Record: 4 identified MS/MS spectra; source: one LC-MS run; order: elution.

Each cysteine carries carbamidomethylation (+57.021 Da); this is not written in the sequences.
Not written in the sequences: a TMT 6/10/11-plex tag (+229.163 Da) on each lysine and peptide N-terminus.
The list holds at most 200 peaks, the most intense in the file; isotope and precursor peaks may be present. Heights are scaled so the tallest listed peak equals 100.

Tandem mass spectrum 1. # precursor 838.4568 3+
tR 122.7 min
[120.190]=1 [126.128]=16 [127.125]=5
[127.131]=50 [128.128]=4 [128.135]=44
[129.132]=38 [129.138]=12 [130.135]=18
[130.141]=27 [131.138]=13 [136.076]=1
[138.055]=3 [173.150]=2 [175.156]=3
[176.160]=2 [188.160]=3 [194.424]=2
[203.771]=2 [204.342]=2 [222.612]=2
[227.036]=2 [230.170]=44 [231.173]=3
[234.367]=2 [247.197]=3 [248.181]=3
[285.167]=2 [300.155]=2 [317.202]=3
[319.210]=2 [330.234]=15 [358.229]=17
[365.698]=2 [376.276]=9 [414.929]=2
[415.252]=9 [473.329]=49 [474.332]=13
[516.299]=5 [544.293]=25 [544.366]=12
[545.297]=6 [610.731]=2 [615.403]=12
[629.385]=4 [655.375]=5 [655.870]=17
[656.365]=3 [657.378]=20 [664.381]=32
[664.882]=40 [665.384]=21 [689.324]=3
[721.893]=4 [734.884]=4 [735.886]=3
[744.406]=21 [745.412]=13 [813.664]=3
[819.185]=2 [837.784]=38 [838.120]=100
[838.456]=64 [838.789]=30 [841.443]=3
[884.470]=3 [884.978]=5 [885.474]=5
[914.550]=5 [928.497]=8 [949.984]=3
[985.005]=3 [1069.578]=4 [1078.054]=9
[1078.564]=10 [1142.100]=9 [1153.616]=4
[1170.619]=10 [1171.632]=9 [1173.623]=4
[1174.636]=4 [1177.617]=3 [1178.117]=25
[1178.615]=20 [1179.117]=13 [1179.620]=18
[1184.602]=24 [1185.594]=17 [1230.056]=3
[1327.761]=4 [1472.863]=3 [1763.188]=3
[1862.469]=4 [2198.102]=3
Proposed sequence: QGELSPVEDQREGLEAAPK selected as M+2 (confidence 0.99)
Ions assigned:
376.276,y1
473.329,y2
544.366,y3
615.403,y4
914.550,y7
1327.761,y10
664.381,y10++
721.893,y11++
358.229,b1
415.252,b2
544.293,b3
657.378,b4
744.406,b5
1069.578,b8
1184.602,b9
734.884,b11++
655.375,y10-H2O++
655.870,y10-NH3++
330.234,a1
516.299,a3
629.385,a4
837.784,p+++
285.167,internal QR
300.155,internal GEL
230.170,whole tag
126.128,tag reporter
127.125,tag reporter
127.131,tag reporter
128.128,tag reporter
128.135,tag reporter
129.132,tag reporter
129.138,tag reporter
130.135,tag reporter
130.141,tag reporter
131.138,tag reporter
231.173,whole tag isotope
474.332,y2 isotope
545.297,b3 isotope
656.365,y10-NH3++ isotope
664.882,y10++ isotope
665.384,y10++ 2nd isotope
745.412,b5 isotope
838.120,p+++ isotope
838.456,p+++ 2nd isotope
838.789,p+++ 3rd isotope

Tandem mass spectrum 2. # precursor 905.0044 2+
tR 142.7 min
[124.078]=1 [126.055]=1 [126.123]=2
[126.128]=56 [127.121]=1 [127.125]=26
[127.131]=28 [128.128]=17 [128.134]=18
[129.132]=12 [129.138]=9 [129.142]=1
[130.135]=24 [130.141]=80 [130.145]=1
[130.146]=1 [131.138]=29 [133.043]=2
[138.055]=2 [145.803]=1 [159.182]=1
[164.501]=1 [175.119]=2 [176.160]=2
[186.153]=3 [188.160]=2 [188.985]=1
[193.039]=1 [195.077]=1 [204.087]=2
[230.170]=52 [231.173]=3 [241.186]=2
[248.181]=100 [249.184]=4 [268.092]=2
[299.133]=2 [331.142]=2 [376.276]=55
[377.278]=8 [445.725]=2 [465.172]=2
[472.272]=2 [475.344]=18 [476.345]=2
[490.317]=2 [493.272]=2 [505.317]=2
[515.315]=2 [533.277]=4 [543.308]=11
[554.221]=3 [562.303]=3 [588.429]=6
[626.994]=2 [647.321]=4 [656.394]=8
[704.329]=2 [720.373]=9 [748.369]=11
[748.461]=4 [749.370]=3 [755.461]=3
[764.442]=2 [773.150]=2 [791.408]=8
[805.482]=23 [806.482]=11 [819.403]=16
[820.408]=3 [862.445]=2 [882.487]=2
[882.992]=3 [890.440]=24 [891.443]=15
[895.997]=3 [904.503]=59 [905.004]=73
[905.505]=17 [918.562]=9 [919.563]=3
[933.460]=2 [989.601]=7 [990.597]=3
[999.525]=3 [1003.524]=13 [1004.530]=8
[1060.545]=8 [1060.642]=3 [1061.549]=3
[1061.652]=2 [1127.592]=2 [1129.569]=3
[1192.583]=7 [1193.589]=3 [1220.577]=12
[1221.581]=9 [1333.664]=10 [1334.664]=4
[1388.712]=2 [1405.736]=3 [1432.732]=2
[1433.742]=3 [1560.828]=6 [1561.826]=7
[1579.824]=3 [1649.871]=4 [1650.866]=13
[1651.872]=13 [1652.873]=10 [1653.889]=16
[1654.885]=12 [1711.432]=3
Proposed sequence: EHVDRHGCIVK selected as M+1 (confidence 0.98)
Ions assigned:
376.276,y1
475.344,y2
588.429,y3
748.461,y4
805.482,y5
1003.524,b6
1060.545,b7
1220.577,b8
1333.664,b9
1432.732,b10
1192.583,a8
895.997,p-NH3++
904.503,p++
331.142,internal GCI
133.043,imm. C(cam)
230.170,whole tag
126.123,tag reporter
126.128,tag reporter
127.121,tag reporter
127.125,tag reporter
127.131,tag reporter
128.128,tag reporter
128.134,tag reporter
129.132,tag reporter
129.138,tag reporter
129.142,tag reporter
130.135,tag reporter
130.141,tag reporter
130.145,tag reporter
130.146,tag reporter
131.138,tag reporter
231.173,whole tag isotope
377.278,y1 isotope
476.345,y2 isotope
806.482,y5 isotope
905.004,p++ isotope
905.505,p++ 2nd isotope
1004.530,b6 isotope
1061.549,b7 isotope
1193.589,a8 isotope
1221.581,b8 isotope
1334.664,b9 isotope
1433.742,b10 isotope

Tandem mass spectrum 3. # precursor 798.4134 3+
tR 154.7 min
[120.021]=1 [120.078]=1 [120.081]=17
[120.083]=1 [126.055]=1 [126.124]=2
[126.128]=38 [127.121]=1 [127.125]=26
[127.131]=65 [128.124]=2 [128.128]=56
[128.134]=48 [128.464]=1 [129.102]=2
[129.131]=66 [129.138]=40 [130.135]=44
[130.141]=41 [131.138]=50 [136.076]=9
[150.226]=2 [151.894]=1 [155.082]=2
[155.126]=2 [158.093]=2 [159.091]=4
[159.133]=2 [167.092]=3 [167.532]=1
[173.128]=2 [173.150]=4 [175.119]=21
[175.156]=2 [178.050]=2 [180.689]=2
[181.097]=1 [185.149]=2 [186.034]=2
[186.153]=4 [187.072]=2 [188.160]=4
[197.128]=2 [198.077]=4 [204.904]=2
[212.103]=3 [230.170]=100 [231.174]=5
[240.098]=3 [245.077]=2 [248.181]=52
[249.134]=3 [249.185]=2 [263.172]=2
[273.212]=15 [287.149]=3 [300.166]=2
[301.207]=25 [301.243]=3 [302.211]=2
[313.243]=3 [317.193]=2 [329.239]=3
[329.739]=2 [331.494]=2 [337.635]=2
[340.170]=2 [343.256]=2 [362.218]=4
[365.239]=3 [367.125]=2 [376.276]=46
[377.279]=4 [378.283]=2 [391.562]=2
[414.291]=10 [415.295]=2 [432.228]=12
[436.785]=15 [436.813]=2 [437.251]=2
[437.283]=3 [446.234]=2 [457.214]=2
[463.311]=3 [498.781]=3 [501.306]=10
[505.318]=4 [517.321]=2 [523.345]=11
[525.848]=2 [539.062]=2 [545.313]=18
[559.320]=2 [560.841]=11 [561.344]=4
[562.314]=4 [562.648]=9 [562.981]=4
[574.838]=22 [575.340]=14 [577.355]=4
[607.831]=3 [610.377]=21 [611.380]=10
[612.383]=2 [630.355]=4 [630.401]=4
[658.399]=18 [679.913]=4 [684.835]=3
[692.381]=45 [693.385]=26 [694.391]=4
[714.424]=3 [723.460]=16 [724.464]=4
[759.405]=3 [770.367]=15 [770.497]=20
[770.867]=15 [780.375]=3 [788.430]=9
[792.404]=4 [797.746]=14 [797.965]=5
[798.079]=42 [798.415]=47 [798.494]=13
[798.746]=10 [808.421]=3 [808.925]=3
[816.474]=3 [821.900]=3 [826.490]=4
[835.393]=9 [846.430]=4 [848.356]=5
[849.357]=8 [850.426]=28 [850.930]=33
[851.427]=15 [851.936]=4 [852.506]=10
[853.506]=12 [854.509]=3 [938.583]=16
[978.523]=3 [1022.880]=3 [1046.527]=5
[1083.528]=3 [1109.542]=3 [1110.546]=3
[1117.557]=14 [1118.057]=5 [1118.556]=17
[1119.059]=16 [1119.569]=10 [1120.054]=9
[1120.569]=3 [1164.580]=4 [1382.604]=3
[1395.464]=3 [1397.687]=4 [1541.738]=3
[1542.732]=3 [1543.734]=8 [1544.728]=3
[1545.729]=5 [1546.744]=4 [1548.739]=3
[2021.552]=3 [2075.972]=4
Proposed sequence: ALYDFRGENEDELSFK selected as M+2 (confidence 0.99)
Ions assigned:
376.276,y1
523.345,y2
610.377,y3
723.460,y4
852.506,y5
850.426,y12++
301.207,b1
414.291,b2
577.355,b3
692.381,b4
770.367,b11++
978.523,b6-NH3
1164.580,b8-NH3
273.212,a1
797.746,p+++
457.214,internal RGEN
120.081,imm. F
136.076,imm. Y
230.170,whole tag
126.124,tag reporter
126.128,tag reporter
127.121,tag reporter
127.125,tag reporter
127.131,tag reporter
128.124,tag reporter
128.128,tag reporter
128.134,tag reporter
129.131,tag reporter
129.138,tag reporter
130.135,tag reporter
130.141,tag reporter
131.138,tag reporter
231.174,whole tag isotope
302.211,b1 isotope
377.279,y1 isotope
378.283,y1 2nd isotope
415.295,b2 isotope
611.380,y3 isotope
612.383,y3 2nd isotope
693.385,b4 isotope
694.391,b4 2nd isotope
724.464,y4 isotope
770.867,b11++ isotope
798.079,p+++ isotope
798.415,p+++ 2nd isotope
798.746,p+++ 3rd isotope
850.930,y12++ isotope
851.427,y12++ 2nd isotope
851.936,y12++ 3rd isotope
853.506,y5 isotope
854.509,y5 2nd isotope

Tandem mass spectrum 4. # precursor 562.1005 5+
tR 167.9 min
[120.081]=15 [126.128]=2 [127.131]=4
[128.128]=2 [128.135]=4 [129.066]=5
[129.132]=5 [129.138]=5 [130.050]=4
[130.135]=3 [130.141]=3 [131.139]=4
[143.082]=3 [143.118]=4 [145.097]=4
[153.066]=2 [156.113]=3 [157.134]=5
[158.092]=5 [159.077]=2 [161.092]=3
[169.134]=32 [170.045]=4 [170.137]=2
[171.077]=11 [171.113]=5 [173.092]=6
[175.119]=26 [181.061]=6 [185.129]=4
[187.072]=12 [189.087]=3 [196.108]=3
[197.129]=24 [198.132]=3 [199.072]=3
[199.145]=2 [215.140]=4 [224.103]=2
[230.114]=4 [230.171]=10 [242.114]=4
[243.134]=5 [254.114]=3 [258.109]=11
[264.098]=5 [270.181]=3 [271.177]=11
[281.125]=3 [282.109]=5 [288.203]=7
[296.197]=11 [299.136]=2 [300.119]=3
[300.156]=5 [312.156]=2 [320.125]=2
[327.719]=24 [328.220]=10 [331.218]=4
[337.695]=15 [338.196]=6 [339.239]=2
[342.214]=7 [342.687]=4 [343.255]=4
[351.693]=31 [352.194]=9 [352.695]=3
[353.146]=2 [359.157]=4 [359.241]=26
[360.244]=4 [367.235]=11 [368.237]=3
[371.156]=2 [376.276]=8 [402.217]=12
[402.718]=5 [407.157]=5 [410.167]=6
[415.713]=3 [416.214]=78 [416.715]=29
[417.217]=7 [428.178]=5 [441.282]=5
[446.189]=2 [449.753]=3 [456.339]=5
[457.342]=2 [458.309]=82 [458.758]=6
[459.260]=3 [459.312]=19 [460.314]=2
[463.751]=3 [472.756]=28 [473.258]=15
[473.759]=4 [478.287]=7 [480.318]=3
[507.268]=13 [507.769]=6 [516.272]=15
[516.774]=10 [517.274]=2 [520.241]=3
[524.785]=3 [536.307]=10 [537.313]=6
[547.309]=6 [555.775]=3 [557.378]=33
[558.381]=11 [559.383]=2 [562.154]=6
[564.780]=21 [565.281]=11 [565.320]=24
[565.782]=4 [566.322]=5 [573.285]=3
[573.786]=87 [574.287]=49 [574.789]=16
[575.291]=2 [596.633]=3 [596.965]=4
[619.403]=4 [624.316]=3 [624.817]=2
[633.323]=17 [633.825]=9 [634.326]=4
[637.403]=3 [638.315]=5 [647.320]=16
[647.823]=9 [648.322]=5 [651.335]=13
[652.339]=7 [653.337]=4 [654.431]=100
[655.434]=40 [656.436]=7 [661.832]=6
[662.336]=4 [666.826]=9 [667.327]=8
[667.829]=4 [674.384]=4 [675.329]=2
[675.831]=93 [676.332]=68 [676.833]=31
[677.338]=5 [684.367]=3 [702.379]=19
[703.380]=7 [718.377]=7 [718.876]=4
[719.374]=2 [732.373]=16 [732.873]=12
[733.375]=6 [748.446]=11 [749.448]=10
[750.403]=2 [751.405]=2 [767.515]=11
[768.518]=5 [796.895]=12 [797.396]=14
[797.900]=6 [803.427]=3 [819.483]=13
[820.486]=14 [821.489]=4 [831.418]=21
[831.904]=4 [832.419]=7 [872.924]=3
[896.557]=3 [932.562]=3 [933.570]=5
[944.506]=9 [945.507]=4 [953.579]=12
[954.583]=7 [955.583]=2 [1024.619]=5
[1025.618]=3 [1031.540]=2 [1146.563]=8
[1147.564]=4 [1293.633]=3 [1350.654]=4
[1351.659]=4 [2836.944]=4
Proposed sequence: TFSHELSDFGLESTAGEIPVVAIR selected as M+2 (confidence 0.99)
Ions assigned:
175.119,y1
288.203,y2
359.241,y3
458.309,y4
557.378,y5
654.431,y6
327.719,y6++
767.515,y7
896.557,y8
953.579,y9
1024.619,y10
331.218,b1
478.287,b2
565.320,b3
702.379,b4
351.693,b4++
831.418,b5
416.214,b5++
944.506,b6
472.756,b6++
1031.540,b7
516.272,b7++
1146.563,b8
573.786,b8++
1293.633,b9
647.320,b9++
1350.654,b10
675.831,b10++
732.373,b11++
796.895,b12++
158.092,y1-NH3
271.177,y2-NH3
342.214,y3-NH3
441.282,y4-NH3
637.403,y6-NH3
547.309,b3-H2O
684.367,b4-H2O
342.687,b4-H2O++
463.751,b6-H2O++
507.268,b7-H2O++
564.780,b8-H2O++
638.315,b9-H2O++
666.826,b10-H2O++
674.384,a4
803.427,a5
129.066,internal AG
143.118,internal GL-CO
145.097,internal TA-CO
157.134,internal AI-CO
159.077,internal GE-CO
161.092,internal ST-CO
169.134,internal PV-CO
171.077,internal ST-H2O
171.113,internal GL
173.092,internal TA
185.129,internal AI
187.072,internal GE
189.087,internal ST
197.129,internal PV
199.145,internal VV
215.140,internal EL-CO
230.114,internal TAG
243.134,internal EL
258.109,internal AGE
270.181,internal VVA
296.197,internal PVV
300.156,internal GLE
320.125,internal DFG
359.157,internal TAGE
367.235,internal PVVA
407.157,internal SDFG
480.318,internal PVVAI
120.081,imm. F
230.171,whole tag
126.128,tag reporter
127.131,tag reporter
128.128,tag reporter
128.135,tag reporter
129.132,tag reporter
129.138,tag reporter
130.135,tag reporter
130.141,tag reporter
131.139,tag reporter
170.137,internal PV-CO isotope
198.132,internal PV isotope
328.220,y6++ isotope
352.194,b4++ isotope
352.695,b4++ 2nd isotope
360.244,y3 isotope
368.237,internal PVVA isotope
416.715,b5++ isotope
417.217,b5++ 2nd isotope
459.312,y4 isotope
460.314,y4 2nd isotope
473.258,b6++ isotope
473.759,b6++ 2nd isotope
507.769,b7-H2O++ isotope
516.774,b7++ isotope
517.274,b7++ 2nd isotope
558.381,y5 isotope
559.383,y5 2nd isotope
565.281,b8-H2O++ isotope
565.782,b8-H2O++ 2nd isotope
566.322,b3 isotope
574.287,b8++ isotope
574.789,b8++ 2nd isotope
575.291,b8++ 3rd isotope
647.823,b9++ isotope
648.322,b9++ 2nd isotope
655.434,y6 isotope
656.436,y6 2nd isotope
667.327,b10-H2O++ isotope
667.829,b10-H2O++ 2nd isotope
676.332,b10++ isotope
676.833,b10++ 2nd isotope
677.338,b10++ 3rd isotope
703.380,b4 isotope
732.873,b11++ isotope
733.375,b11++ 2nd isotope
768.518,y7 isotope
797.396,b12++ isotope
797.900,b12++ 2nd isotope
832.419,b5 isotope
945.507,b6 isotope
954.583,y9 isotope
955.583,y9 2nd isotope
1025.618,y10 isotope
1147.564,b8 isotope
1351.659,b10 isotope

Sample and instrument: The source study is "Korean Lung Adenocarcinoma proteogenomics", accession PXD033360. This one is from Homo sapiens. Recorded for this sample: material: lung tissue; clinical group: never-smoker lung adenocarcinoma without EGFR or ALK alteration; extract: tryptic peptides, high-pH reversed-phase fraction, global proteome; fraction: 13. The peptides come from proteins digested with trypsin. Which instrument and fragmentation? Q Exactive and HCD.